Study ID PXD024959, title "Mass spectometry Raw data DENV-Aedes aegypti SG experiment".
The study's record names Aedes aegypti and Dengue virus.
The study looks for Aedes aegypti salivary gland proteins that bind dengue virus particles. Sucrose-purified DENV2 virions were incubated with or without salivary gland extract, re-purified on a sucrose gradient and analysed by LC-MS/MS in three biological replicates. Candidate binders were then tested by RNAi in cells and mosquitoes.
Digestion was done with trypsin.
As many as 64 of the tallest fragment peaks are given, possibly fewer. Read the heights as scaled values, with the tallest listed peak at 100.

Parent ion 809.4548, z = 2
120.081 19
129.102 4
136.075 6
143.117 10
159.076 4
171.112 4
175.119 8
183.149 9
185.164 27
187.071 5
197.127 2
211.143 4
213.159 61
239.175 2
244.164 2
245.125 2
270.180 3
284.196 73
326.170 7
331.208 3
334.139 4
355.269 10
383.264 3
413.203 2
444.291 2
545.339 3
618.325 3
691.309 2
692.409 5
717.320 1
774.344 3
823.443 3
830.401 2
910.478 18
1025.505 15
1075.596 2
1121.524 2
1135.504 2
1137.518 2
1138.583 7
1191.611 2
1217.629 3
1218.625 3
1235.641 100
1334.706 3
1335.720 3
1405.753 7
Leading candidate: LVAVPLDSMFTIGVR
Probability correct: 99%
Modified residues: none
Chemical formula: C74H124N18O20S
Calculated mass: 1616.8960 Da
Matched intensity: 90%
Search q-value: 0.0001
Peak assignments:
120.081,Imm-F
143.117,internal-VA-CO
171.112,internal-VA
175.119,y_1
183.149,internal-PL-CO
185.164,a_2
197.127,internal-VP
211.143,internal-PL
213.159,b_2
270.180,internal-VAV
284.196,b_3
326.170,internal-PLD
331.208,y_3
355.269,a_4
383.264,b_4
413.203,internal-PLDS
444.291,y_4
545.339,y_5
618.325,y_11 2+
691.309,internal-PLDSMF
692.409,y_6
823.443,y_7
910.478,y_8
1025.505,y_9
1138.583,y_10
1217.629,y_11-H2O
1218.625,y_11-NH3
1235.641,y_11
1334.706,y_12
1335.720,y_12 isotope
1405.753,y_13